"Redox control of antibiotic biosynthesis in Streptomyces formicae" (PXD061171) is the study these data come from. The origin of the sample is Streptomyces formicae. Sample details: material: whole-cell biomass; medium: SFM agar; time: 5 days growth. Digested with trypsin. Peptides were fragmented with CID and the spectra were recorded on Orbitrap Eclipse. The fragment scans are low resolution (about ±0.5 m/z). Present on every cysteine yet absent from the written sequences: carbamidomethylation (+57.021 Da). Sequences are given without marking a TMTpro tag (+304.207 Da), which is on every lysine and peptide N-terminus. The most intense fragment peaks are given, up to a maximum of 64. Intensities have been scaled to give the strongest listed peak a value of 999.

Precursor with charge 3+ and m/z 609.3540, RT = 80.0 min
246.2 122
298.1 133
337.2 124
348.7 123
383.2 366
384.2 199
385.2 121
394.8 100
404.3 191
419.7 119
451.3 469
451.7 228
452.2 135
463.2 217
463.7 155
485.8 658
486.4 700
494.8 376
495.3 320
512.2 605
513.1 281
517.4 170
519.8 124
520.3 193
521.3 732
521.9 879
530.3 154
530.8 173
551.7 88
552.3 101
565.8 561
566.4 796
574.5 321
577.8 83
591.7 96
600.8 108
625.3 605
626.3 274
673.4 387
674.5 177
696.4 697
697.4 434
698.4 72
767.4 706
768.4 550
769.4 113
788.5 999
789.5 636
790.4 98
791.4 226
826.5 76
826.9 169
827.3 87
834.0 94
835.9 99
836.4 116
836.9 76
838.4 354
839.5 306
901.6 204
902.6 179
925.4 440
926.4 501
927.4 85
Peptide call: VLGVDISAAALEHAR - very high
Modifications: only the fixed ones | Elemental formula: C74[13C]7H137N21[15N]2O24 | Mass error: +1.1 ppm | Bond coverage: 14 of 14 | Species: Streptomyces formicae | Measured neutral mass: 1825.040 Da | Order taken from the database: none
Peak labels:
246.2 122 y2
298.1 133 n/a
337.2 124 n/a
348.7 123 y6^2
383.2 366 y3
384.2 199 n/a
385.2 121 n/a
394.8 100 n/a
404.3 191 b1
419.7 119 y8^2
451.3 469 n/a
451.7 228 n/a
452.2 135 n/a
463.2 217 y9^2
463.7 155 n/a
485.8 658 b7-18^2
486.4 700 n/a
494.8 376 b7^2
495.3 320 n/a
512.2 605 y4
513.1 281 y4+i
517.4 170 b2
519.8 124 y10^2
520.3 193 n/a
521.3 732 b8-18^2
521.9 879 n/a
530.3 154 n/a
530.8 173 b8^2
551.7 88 n/a
552.3 101 n/a
565.8 561 b9^2
566.4 796 n/a
574.5 321 b3
577.8 83 n/a
591.7 96 n/a
600.8 108 n/a
625.3 605 y5
626.3 274 y5+i
673.4 387 b4
674.5 177 b4+i
696.4 697 y6
697.4 434 n/a
698.4 72 n/a
767.4 706 y7
768.4 550 n/a
769.4 113 n/a
788.5 999 b5
789.5 636 b5+i
790.4 98 n/a
791.4 226 b13^2
826.5 76 n/a
826.9 169 b14^2
827.3 87 n/a
834.0 94 n/a
835.9 99 n/a
836.4 116 n/a
836.9 76 n/a
838.4 354 y8
839.5 306 n/a
901.6 204 b6
902.6 179 n/a
925.4 440 y9
926.4 501 n/a
927.4 85 n/a